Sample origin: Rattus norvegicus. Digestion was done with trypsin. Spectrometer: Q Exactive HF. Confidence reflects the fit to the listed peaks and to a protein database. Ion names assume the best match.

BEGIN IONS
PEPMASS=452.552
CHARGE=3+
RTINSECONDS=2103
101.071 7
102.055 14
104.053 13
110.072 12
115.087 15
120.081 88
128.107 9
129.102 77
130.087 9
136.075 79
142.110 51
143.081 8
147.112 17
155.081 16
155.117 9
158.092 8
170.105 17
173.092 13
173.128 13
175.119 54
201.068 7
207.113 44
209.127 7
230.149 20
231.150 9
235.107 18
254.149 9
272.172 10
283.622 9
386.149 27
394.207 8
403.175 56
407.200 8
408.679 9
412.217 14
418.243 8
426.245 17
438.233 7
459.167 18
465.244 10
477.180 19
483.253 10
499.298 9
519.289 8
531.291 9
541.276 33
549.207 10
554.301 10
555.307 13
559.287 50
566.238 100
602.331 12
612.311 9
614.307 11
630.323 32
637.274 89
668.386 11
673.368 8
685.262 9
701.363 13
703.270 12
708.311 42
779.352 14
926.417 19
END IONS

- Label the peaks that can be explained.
  y1 +R (175.119) | y2 +C(+125.05) (403.175) | y3 +Y (566.238) | y3^2 (283.622) | y4 +A (637.274) | y5 +A (708.311) | y6 +A (779.352) | y7 +F (926.417) | y1-NH3 (158.092) | y2-NH3 (386.149) | y3-NH3 (549.207) | b4-H2O (412.217) | b5-H2O (559.287) | b6-H2O (630.323) | b7-H2O (701.363) | a1 (102.055) | a2 (173.092) | AA-CO internal (115.087) | AA internal (143.081) | AY-CO internal (207.113) | TK internal (230.149) | AY internal (235.107) | KFAA internal (418.243) | immonium F (120.081) | immonium Y (136.075)

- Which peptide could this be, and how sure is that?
  EATKFAAAYC(+125.05)R, high, 99%

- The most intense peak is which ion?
  The peak at m/z 566.238 belongs to y3, i.e. the last 3 residues (YCR), charge 1+.

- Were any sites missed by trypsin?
  The count is 1, after K4.

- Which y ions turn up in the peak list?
  y1, y2, y3, y4, y5, y6 and y7.